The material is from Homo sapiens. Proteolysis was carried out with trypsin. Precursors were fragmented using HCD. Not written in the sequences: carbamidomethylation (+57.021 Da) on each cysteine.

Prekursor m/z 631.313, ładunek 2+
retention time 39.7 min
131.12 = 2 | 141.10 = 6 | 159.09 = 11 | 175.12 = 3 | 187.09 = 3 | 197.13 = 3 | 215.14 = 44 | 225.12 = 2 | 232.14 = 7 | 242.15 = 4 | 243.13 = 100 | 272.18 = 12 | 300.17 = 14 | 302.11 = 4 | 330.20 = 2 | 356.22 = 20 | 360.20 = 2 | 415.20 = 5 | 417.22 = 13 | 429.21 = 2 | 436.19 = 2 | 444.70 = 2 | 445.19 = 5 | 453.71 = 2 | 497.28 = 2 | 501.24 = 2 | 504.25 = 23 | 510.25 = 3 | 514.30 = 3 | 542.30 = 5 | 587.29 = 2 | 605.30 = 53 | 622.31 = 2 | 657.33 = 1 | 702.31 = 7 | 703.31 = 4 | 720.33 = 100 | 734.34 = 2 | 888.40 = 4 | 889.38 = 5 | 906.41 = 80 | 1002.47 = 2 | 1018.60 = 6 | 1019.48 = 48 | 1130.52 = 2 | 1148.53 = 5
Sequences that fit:
#1 LELWDTSGQGR, probability 70%
#2 LQ(+0.98)LWDTSGQGR, probability 20%
Peak labels for the first candidate:
mz,ion
159.09,W immonium
175.12,y1
215.14,a2
225.12,b2-H2O
232.14,y2
243.13,b2
272.18,LW-CO internal
300.17,LW internal
302.11,WD internal
356.22,b3
360.20,y3
415.20,LWD internal
417.22,y4
429.21,ELW internal
444.70,y8-H2O++
445.19,y8-NH3++
453.71,y8++
501.24,y9-H2O++
504.25,y5
510.25,y9++
514.30,a4
542.30,b4
587.29,y6-H2O
605.30,y6
622.31,parent-H2O++
702.31,y7-H2O
703.31,y7-NH3
720.33,y7
888.40,y8-H2O
889.38,y8-NH3
906.41,y8
1002.47,y9-NH3
1019.48,y9
1130.52,y10-H2O
1148.53,y10